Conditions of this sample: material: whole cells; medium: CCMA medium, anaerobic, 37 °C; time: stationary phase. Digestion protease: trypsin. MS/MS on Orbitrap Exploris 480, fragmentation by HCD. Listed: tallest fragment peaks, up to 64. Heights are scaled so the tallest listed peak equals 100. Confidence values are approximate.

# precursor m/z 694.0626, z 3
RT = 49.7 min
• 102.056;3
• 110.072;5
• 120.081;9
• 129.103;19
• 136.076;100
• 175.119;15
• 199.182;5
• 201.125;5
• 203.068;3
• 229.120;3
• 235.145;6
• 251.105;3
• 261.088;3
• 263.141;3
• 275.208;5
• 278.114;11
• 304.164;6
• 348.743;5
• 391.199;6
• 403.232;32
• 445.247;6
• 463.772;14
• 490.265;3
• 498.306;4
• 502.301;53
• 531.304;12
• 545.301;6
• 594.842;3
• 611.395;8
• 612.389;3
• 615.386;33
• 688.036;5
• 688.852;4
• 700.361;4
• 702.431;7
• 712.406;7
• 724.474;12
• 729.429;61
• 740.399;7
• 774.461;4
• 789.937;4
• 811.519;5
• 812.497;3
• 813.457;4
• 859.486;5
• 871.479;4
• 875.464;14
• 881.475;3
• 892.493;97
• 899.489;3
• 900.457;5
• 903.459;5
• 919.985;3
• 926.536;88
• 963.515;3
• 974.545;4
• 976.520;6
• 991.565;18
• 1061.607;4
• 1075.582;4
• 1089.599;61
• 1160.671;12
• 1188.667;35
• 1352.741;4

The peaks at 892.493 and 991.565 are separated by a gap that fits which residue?
Subtraction gives 99.072, which matches the residue mass of valine (V) (99.068).

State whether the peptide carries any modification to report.
Negative.

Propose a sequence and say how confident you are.
LIRDLLSDYVYNLVVER
How sure: 90%

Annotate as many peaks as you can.
mz,ion
136.08,Imm-Y
892.49,y7
926.54,b8
729.43,y6
1089.60,b9
502.30,y4
1188.67,b10
615.39,y5
403.23,y3
991.57,y8
175.12,y1
463.77,b8(2+)
875.46,y7-NH3
724.47,b6
1160.67,a10
278.11,YN internal
611.40,b5
712.41,y6-NH3
235.15,YV-CO internal
304.16,y2
545.30,b9(2+)
391.20,YNL internal
199.18,a2
201.13,LS internal
498.31,b4
974.55,y8-NH3
789.94,b13(2+)
1061.61,a9
263.14,YV internal
102.06,Imm-E
203.07,SD internal
229.12,DL internal
594.84,b10(2+)
490.27,VYNL internal

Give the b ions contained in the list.
b4, b5, b6, b8, b9, b10 and b13.

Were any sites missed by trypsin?
The sequence shows 1: after R3.

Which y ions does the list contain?
y1, y2, y3, y4, y5, y6, y7 and y8.

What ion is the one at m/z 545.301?
m/z 545.301: b9(2+), the first 9 residues (LIRDLLSDY), charge 2+.